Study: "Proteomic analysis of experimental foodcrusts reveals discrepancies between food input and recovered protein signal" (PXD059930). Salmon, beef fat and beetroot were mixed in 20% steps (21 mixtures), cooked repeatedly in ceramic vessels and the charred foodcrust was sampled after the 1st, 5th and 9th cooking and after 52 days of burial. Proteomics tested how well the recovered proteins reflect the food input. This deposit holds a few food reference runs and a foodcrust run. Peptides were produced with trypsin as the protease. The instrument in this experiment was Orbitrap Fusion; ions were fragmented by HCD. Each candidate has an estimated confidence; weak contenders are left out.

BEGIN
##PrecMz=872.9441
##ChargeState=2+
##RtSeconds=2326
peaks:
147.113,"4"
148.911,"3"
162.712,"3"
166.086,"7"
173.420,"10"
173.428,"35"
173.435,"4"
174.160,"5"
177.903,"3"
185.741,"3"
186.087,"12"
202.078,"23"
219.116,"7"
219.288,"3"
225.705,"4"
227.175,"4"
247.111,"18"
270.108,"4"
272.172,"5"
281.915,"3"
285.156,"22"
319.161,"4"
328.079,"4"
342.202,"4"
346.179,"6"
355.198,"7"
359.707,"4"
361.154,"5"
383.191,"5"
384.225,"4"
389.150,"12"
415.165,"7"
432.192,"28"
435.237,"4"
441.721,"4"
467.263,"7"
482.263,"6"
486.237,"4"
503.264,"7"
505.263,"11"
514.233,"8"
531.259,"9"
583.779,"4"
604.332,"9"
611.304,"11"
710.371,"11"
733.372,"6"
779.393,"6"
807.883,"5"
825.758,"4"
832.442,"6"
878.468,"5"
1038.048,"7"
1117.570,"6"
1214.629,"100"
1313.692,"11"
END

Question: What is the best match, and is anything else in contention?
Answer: ANVM(+15.99)VPGDIVEVSVGDK
Conf.: confident, 99%

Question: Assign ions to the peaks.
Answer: 1214.63 -> y12, 432.19 -> b4, 285.16 -> b3, 247.11 -> internal VM(+15.99), 186.09 -> b2, 611.30 -> internal PGDIVE, 1313.69 -> y13, 505.26 -> y5, 531.26 -> b5, 604.33 -> y6, 514.23 -> b5-17, 467.26 -> b5-64, 415.17 -> b4-17, 503.26 -> a5, 219.12 -> internal VM(+15.99)-28, 482.26 -> internal PGDIV, 832.44 -> y8, 733.37 -> y7, 1117.57 -> y11, 346.18 -> internal VM(+15.99)V, 361.15 -> internal NVM(+15.99), 383.19 -> internal PGDI, 319.16 -> y3, 147.11 -> y1, 270.11 -> internal PGD, 342.20 -> internal IVE

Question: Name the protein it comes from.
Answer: Calcium-transporting ATPase (atp2a1l, A0A1S3NFL1, Salmo salar), residues 142 to 158.

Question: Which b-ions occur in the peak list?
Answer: b2, b3, b4 and b5.

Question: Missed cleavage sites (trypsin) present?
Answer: No missed cleavages.